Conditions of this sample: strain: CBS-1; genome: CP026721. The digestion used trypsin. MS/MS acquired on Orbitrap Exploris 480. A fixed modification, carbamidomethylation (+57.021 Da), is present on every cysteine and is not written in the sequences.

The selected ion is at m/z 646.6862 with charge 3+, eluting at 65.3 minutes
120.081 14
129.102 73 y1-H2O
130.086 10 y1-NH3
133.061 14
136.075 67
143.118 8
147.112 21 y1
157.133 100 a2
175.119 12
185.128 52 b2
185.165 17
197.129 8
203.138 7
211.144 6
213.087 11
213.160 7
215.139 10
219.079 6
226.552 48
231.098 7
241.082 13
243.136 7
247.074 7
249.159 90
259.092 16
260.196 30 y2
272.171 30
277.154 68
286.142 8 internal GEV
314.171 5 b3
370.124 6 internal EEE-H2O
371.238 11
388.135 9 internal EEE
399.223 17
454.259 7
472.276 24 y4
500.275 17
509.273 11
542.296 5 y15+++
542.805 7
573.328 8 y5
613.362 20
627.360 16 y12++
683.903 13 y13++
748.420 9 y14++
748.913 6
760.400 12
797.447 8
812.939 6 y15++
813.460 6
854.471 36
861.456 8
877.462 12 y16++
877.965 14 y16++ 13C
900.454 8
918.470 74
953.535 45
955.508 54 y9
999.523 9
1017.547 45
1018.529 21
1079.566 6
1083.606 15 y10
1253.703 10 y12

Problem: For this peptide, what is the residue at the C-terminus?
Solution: Lysine (K)

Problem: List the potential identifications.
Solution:
1. AIEEEIGIKPGEVTPDLK (99%)
Probably mixed in: YLVGTM(ox)IEVPR [z=2] - y1 175.119, y2 272.171, b2 277.154, y3 371.238, y5 613.362, y6 760.400, y8 918.470